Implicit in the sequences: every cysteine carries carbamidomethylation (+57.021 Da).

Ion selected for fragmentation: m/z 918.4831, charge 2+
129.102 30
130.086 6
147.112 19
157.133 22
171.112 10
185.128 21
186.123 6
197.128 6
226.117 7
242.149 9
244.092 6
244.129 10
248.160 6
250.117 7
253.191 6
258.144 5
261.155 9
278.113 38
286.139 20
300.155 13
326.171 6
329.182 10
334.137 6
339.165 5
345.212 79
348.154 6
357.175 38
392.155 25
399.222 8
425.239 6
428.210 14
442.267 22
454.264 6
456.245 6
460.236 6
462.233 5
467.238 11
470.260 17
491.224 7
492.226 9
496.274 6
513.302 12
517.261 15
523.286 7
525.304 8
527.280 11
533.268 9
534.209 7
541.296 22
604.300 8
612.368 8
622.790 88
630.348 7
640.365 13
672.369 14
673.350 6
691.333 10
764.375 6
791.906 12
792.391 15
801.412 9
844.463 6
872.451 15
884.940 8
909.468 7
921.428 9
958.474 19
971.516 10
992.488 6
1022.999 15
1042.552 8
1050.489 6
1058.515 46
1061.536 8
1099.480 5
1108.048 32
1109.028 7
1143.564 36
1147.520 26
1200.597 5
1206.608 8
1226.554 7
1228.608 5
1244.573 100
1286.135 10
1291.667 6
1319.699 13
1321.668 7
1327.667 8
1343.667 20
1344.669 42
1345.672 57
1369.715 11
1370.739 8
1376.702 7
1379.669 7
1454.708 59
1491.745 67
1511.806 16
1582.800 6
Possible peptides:
1) YFRPAEVETLLGDPTK	confident
Chemical formula: C84H130N20O26; Calculated mass: 1834.9465 Da; Precursor error: +2.8 ppm; Bonds covered: 9 of 15; Neutral mass: 1834.952 Da
Interpreted peaks: {"y1+": 147.112, "y2+": 248.160, "y3+": 345.212, "y4+": 460.236, "y5+": 517.261, "y6+": 630.348, "y8+": 844.463, "y13+": 1369.715, "b3+": 467.238, "b6+": 764.375, "b8+": 992.488, "b10+": 1206.608, "b11+": 1319.699, "b12+": 1376.702, "b13+": 1491.745, "y1-H2O+": 129.102, "y1-NH3+": 130.086, "precursor-H2O++": 909.468}
Probably mixed in: LADGLAVAEFADKPLPPEETSAGGSANK/3 at m/z 919.13, with b2+ 185.128, y2+ 261.155, b3+ 300.155, b4+ 357.175, b5+ 470.260, y6+ 533.268, b6+ 541.296, y7+ 604.300, b7+ 640.365, y8+ 691.333, y10+ 921.428, y12+ 1147.520, y13+ 1244.573, y15+ 1454.708, b15+ 1511.806, y16+ 1582.800

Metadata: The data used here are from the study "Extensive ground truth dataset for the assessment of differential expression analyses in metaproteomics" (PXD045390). enzyme=trypsin. Acquired on Orbitrap Exploris 480 with HCD.